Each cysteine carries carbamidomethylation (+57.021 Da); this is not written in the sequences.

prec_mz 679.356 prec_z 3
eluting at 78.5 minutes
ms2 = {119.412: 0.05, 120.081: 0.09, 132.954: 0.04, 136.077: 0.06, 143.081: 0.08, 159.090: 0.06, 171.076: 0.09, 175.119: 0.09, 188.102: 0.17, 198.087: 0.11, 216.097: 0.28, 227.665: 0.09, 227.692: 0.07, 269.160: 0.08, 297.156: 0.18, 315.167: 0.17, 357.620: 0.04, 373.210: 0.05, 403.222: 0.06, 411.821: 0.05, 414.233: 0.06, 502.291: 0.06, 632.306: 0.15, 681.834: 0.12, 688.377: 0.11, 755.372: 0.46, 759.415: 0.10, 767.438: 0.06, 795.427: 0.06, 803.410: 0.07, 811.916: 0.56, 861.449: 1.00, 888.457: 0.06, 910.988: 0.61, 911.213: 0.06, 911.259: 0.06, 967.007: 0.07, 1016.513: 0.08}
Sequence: unassigned
Precursor neutral mass: 2035.046 Da

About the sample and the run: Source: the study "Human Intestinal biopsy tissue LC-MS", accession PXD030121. Sample species: Homo sapiens. Sample details: material: colon biopsy tissue; clinical group: severe ulcerative colitis; treatment: none (no infliximab history). Enzymatic digestion was performed using trypsin. Spectra were acquired by HCD fragmentation; the instrument was Orbitrap Exploris 480.